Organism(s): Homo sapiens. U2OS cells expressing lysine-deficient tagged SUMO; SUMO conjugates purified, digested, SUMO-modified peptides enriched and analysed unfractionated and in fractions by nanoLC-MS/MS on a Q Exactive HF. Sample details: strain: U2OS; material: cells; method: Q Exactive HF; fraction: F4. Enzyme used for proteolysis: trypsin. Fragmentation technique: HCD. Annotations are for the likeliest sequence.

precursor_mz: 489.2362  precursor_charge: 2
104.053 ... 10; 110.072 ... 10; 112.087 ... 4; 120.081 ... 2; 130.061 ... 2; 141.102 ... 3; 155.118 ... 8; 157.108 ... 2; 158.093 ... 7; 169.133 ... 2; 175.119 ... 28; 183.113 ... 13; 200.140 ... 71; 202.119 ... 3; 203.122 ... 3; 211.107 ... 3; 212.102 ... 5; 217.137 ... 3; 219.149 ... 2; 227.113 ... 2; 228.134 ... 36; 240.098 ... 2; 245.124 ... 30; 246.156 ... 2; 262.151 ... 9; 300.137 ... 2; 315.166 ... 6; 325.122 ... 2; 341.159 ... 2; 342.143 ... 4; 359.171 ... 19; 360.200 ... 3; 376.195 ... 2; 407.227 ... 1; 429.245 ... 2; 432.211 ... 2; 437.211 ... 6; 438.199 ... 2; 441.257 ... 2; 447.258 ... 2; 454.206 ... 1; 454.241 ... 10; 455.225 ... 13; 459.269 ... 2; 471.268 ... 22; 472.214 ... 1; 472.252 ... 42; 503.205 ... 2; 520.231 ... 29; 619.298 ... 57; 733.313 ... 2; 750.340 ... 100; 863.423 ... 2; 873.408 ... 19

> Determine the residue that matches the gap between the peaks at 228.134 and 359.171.
Taking the difference yields 131.037, in agreement with methionine (M), residue mass 131.040.

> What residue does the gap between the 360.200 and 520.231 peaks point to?
The residue matching the gap of 160.031 is cysteine (C) with carbamidomethylation, residue mass 160.031.

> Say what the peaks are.
* 175.119 = y(1)
* 246.156 = y(2)
* 360.200 = y(3)
* 520.231 = y(4)
* 619.298 = y(5)
* 750.340 = y(6)
* 863.423 = y(7)
* 432.211 = y(7)^2
* 228.134 = b(2)
* 359.171 = b(3)
* 157.108 = y(1)-18
* 158.093 = y(1)-17
* 503.205 = y(4)-17
* 733.313 = y(6)-17
* 211.107 = b(2)-17
* 200.140 = a(2)
* 104.053 = Imm-M
* 112.087 = Imm-R-17

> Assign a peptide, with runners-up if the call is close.
NLMVC(cam)NAR [high]

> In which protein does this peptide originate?
Rhotekin-2 (RTKN2, Q8IZC4), residues 57 to 64.

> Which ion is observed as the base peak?
m/z 750.340 is y(6): the last 6 residues (MVCNAR), charge 1+.

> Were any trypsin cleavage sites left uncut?
Count: 0.